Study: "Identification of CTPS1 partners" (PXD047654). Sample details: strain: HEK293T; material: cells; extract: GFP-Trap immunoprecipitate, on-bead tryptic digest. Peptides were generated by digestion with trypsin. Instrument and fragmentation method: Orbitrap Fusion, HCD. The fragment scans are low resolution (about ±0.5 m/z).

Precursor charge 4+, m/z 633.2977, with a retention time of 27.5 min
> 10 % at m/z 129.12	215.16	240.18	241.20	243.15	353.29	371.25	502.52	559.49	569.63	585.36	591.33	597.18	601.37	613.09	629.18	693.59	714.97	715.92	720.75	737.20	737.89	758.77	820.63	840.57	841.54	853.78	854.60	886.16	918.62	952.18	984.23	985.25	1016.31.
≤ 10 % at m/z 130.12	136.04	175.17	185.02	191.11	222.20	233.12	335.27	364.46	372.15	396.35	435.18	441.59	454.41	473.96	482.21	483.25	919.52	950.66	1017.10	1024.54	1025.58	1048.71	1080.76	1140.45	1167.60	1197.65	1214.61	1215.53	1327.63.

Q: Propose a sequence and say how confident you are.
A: EKLEMEMEAARHEHQVM(+15.99)LM(+15.99)R (confidence 95%)

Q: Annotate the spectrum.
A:
mz,ion
175.17,y1
435.18,y3
473.96,y7(2+)
820.63,y13(2+)
886.16,y14(2+)
591.33,y14(3+)
950.66,y15(2+)
1016.31,y16(2+)
1080.76,y17(2+)
758.77,y18(3+)
371.25,b3
1048.71,b17(2+)
737.20,b18(3+)
240.18,b2-H2O
353.29,b3-H2O
482.21,b4-H2O
720.75,y11(2+) or y17(3+)
629.18,p-H2O(4+)

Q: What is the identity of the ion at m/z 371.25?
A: Peak m/z 371.25 -> b3: the first 3 residues (EKL), charge 1+.

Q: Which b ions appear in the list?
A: b3, b17 and b18.

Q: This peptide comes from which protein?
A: Non-POU domain-containing octamer-binding protein (NONO, Q15233), residues 294 to 313.